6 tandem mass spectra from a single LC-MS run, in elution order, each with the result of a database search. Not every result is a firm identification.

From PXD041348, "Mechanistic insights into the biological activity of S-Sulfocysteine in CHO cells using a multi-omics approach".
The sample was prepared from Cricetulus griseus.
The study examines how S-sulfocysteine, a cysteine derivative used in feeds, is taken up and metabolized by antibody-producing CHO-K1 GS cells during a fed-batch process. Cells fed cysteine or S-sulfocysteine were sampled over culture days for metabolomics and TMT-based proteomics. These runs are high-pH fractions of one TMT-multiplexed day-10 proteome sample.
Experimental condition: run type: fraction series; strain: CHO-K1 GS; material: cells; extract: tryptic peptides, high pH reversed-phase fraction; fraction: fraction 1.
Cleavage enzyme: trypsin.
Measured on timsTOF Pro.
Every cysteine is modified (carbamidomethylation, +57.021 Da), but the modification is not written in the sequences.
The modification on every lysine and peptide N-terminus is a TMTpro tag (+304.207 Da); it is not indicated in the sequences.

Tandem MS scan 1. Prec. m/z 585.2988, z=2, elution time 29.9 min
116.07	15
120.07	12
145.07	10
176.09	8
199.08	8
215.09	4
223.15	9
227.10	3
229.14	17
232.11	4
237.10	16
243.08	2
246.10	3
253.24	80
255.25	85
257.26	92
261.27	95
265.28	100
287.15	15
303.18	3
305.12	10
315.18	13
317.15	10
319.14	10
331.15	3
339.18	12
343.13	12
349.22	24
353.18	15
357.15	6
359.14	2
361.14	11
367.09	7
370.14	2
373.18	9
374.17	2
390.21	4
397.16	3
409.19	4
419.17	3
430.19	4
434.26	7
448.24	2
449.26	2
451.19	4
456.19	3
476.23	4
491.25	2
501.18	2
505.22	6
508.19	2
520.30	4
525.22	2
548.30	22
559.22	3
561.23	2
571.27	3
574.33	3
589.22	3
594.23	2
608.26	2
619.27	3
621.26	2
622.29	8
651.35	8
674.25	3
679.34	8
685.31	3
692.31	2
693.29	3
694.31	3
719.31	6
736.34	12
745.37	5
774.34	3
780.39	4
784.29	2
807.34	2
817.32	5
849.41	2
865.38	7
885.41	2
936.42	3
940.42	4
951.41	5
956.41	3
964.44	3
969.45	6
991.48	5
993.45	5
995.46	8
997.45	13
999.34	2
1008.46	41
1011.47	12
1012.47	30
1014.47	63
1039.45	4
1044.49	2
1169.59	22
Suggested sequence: ENMTSQR (0.90)
Monoisotopic mass: 1168.5831 Da; Bond coverage: 6 of 6; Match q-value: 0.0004; Species: Cricetulus griseus
Explained peaks: 303.18 is y2, 390.21 is y3, 491.25 is y4, 622.29 is y5, 736.34 is y6, 434.26 is b1, 548.30 is b2, 679.34 is b3, 780.39 is b4, 995.46 is b6, 373.18 is y3-NH3, 719.31 is y6-NH3, 849.41 is b5-H2O, 520.30 is a2, 651.35 is a3, 1169.59 is parent

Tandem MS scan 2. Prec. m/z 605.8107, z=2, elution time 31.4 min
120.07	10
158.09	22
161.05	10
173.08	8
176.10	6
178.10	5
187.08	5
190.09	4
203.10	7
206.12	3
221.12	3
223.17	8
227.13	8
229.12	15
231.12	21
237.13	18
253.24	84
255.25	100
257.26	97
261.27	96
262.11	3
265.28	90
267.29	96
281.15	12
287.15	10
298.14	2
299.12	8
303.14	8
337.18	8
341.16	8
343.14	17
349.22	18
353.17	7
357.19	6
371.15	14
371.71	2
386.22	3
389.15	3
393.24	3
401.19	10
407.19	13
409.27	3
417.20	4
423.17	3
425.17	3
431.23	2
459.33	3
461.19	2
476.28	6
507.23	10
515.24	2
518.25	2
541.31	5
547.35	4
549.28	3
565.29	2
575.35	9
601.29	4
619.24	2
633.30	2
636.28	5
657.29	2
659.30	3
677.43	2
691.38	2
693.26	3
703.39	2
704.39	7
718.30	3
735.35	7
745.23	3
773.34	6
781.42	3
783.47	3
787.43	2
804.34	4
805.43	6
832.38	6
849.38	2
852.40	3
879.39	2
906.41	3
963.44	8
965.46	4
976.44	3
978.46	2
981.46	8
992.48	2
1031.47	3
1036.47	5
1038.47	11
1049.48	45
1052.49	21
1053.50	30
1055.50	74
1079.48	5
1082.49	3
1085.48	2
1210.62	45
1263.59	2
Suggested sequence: GNVETCAR (0.90)
Monoisotopic mass: 1209.6097 Da; Bond coverage: 6 of 7; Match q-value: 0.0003
Explained peaks: 507.23 is y4, 636.28 is y5, 735.35 is y6, 849.38 is y7, 476.28 is b2, 575.35 is b3, 704.39 is b4, 805.43 is b5, 965.46 is b6, 158.09 is y1-NH3, 389.15 is y3-NH3, 619.24 is y5-NH3, 787.43 is b5-H2O, 547.35 is a3, 1210.62 is parent

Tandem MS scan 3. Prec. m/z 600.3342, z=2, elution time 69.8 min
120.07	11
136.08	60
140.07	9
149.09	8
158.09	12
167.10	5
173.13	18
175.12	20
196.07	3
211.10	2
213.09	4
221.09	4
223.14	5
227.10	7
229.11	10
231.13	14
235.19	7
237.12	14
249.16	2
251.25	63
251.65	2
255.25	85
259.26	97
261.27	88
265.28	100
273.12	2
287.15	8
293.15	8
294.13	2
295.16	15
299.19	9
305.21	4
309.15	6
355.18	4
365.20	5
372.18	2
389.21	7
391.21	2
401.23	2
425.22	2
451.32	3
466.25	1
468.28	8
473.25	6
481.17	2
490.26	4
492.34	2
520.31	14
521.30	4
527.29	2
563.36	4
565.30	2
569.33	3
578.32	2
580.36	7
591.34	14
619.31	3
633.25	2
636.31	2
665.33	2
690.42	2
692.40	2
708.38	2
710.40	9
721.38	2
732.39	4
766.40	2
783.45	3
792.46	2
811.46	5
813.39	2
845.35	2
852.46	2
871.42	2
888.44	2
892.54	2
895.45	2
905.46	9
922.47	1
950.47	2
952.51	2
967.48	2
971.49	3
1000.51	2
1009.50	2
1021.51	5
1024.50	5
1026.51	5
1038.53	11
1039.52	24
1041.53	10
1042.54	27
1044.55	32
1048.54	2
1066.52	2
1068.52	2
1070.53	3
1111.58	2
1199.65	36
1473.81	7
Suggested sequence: YIETVDR (0.90)
Monoisotopic mass: 1198.6518 Da; Bond coverage: 4 of 6; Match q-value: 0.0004
Explained peaks: 389.21 is y3, 490.26 is y4, 619.31 is y5, 732.39 is y6, 468.28 is b1, 710.40 is b3, 811.46 is b4, 158.09 is y1-NH3, 273.12 is y2-NH3, 372.18 is y3-NH3, 237.12 is y4-NH3++, 563.36 is b2-H2O, 692.40 is b3-H2O, 136.08 is imm(Y), 305.21 is tag ion

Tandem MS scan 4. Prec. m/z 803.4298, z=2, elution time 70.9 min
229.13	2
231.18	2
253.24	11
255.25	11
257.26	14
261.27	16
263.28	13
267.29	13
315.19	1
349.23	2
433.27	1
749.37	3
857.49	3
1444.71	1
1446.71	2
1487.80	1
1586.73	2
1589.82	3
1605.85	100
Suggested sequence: QNSDLQAELQR (0.60)
Explained peaks: 857.49 is y7, 433.27 is b1, 749.37 is b4, 1605.85 is parent

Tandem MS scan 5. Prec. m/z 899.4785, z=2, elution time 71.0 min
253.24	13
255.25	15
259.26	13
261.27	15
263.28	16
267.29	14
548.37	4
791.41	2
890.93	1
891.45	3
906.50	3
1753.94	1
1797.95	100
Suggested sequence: EVEETPCTPK (0.90)
Monoisotopic mass: 1796.9475 Da; Bond coverage: 3 of 9; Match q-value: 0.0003
Explained peaks: 548.37 is y2, 906.50 is y5, 791.41 is b4, 1797.95 is parent

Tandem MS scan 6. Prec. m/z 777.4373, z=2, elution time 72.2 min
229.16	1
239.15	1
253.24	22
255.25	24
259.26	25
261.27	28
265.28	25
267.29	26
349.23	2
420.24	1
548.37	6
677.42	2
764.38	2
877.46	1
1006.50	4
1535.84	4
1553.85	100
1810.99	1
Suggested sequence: DASGELEPK (0.85)
Monoisotopic mass: 1552.8594 Da; Bond coverage: 4 of 8; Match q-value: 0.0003; Species: Cricetulus griseus
Explained peaks: 548.37 is y2, 677.42 is y3, 420.24 is b1, 764.38 is b5, 877.46 is b6, 1006.50 is b7, 1553.85 is parent